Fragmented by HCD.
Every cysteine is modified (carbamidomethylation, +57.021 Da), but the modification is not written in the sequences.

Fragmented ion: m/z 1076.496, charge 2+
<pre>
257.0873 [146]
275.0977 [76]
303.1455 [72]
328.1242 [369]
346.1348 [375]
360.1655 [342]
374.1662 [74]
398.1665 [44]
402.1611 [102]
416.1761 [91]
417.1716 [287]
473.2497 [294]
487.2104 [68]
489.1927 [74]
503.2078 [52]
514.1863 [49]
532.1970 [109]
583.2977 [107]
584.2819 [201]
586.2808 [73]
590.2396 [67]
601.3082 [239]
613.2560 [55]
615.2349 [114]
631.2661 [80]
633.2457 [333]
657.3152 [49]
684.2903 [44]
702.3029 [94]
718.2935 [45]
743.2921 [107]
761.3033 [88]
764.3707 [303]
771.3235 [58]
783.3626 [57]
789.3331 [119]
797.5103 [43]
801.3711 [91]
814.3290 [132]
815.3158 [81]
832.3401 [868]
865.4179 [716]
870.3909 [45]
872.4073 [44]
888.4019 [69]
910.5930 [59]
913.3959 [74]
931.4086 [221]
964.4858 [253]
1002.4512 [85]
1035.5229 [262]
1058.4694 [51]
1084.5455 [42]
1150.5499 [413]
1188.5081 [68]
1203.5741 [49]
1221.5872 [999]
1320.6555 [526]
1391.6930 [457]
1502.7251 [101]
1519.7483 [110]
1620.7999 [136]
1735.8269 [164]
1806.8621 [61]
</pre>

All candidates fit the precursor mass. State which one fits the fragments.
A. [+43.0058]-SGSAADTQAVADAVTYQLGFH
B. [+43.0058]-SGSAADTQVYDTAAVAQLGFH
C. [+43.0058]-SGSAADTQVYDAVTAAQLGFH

The answer is [+43.0058]-SGSAADTQAVADAVTYQLGFH, option A. Matching the b and y ions to the spectrum gives 26 for A, 15 for B and 15 for C.

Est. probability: 99%
Peak annotations:
257.0873 b(3)-H2O
275.0977 b(3)
303.1455 y(2)
328.1242 b(4)-H2O
346.1348 b(4)
360.1655 y(3)
416.1761 internal ADTQ
417.1716 b(5)
473.2497 y(4)
514.1863 b(6)-H2O
532.1970 b(6)
584.2819 y(5)-NH3
601.3082 y(5)
615.2349 b(7)-H2O
633.2457 b(7)
743.2921 b(8)-H2O
761.3033 b(8)
764.3707 y(6)
814.3290 b(9)-H2O
815.3158 b(9)-NH3
832.3401 b(9)
865.4179 y(7)
913.3959 b(10)-H2O
931.4086 b(10)
964.4858 y(8)
1002.4512 b(11)
1035.5229 y(9)
1150.5499 y(10)
1188.5081 b(13)
1203.5741 y(11)-H2O
1221.5872 y(11)
1320.6555 y(12)
1391.6930 y(13)
1502.7251 y(14)-NH3
1519.7483 y(14)
1620.7999 y(15)
1735.8269 y(16)
1806.8621 y(17)